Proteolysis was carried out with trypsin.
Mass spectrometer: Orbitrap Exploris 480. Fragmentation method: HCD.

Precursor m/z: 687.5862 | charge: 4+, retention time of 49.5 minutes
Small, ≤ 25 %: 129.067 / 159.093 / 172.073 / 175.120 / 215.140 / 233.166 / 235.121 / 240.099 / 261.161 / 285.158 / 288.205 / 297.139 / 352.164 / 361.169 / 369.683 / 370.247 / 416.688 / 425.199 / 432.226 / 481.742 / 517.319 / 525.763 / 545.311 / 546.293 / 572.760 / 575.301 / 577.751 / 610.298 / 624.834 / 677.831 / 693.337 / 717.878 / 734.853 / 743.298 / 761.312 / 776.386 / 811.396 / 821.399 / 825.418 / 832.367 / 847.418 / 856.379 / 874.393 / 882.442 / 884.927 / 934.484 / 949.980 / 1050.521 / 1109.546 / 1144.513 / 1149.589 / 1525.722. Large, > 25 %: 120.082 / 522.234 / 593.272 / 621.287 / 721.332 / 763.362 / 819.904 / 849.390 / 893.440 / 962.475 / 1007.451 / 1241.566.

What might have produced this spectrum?
RYSDAQQLFLGNLPHC[+57.0215]ATEEELR, 99%

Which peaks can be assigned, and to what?
120.08 is imm. F; 172.07 is GN internal; 175.12 is y1; 233.17 is LF-CO internal; 235.12 is PH internal; 261.16 is LF internal; 285.16 is LGN internal; 288.21 is y2; 297.14 is b5 2+; 352.16 is b6-H2O 2+; 361.17 is b6 2+; 416.69 is b7-NH3 2+; 425.20 is b7 2+; 432.23 is FLGN internal; 481.74 is b8 2+; 522.23 is b4; 546.29 is y4; 572.76 is y9 2+; 593.27 is b5; 621.29 is y10 2+; 677.83 is y11 2+; 693.34 is a6; 721.33 is b6; 734.85 is y12 2+; 763.36 is y13 2+; 776.39 is y6; 811.40 is y14-NH3 2+; 819.90 is y14 2+; 821.40 is a7; 832.37 is b7-NH3; 847.42 is y7; 849.39 is b7; 884.93 is y15-NH3 2+; 893.44 is y15 2+; 934.48 is a8; 949.98 is y16 2+; 962.48 is b8; 1007.45 is y8; 1109.55 is b9; 1144.51 is y9; 1241.57 is y10; 1525.72 is y13

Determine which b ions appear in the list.
b4, b5, b6, b7, b8 and b9.